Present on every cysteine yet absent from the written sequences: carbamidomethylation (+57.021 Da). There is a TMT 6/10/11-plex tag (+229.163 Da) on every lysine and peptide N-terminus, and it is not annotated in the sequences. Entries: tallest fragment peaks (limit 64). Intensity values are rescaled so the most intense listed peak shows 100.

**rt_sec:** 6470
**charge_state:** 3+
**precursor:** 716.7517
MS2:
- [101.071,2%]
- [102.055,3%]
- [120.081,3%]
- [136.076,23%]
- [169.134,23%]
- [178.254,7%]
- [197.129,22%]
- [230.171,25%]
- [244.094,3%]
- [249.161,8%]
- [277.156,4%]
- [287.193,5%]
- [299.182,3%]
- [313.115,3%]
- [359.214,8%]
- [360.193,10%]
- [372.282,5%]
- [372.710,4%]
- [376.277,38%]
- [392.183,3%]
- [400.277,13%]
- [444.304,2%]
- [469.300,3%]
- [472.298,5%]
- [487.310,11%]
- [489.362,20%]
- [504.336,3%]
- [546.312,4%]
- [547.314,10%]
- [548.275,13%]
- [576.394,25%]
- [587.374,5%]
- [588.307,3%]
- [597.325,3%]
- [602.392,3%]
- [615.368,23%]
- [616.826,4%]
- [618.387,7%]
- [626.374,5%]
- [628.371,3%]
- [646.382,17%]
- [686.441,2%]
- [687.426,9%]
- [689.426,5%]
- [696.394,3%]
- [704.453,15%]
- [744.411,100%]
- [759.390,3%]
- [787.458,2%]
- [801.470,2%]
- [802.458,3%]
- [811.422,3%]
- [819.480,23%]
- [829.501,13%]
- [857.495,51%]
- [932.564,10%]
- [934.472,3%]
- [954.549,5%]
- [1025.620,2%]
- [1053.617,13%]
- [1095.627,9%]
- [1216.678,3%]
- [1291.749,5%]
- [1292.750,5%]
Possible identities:
1. GLSQEIPVYLDQSLK	0.99
Modifications: only the fixed ones | Calculated mass: 2147.2244 Da | Matched intensity: 84% | Protein match: YbaK/prolyl-tRNA synthetase associated region (Dhaf_4290, B8FUM5) | Taxon: Desulfitobacterium hafniense
Annotated peaks:
376.277 y_1+
489.362 y_2+
576.394 y_3+
704.453 y_4+
819.480 y_5+
932.564 y_6+
1095.627 y_7+
1291.749 y_9+
646.382 y_9++
287.193 b_1+
400.277 b_2+
487.310 b_3+
615.368 b_4+
744.411 b_5+
857.495 b_6+
954.549 b_7+
1053.617 b_8+
1216.678 b_9+
686.441 y_4-H2O+
687.426 y_4-NH3+
801.470 y_5-H2O+
802.458 y_5-NH3+
469.300 b_3-H2O+
372.282 a_2+
587.374 a_4+
829.501 a_6+
1025.620 a_8+
169.134 int PV-CO
197.129 int PV
244.094 int DQ
249.161 int YL-CO
277.156 int YL
360.193 int PVY
392.183 int YLD
588.307 int PVYLD
101.071 Q immonium
102.055 E immonium
136.076 Y immonium
230.171 whole tag
1292.750 y_9+ 13C

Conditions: Sample origin: Desulfitobacterium hafniense DCB-2. The sample: strain: DCB-2; material: cells; extract: OFF-Gel peptide fraction; fraction: 01. Digestion of the proteins employed trypsin. These are HCD spectra acquired on Orbitrap Fusion Lumos.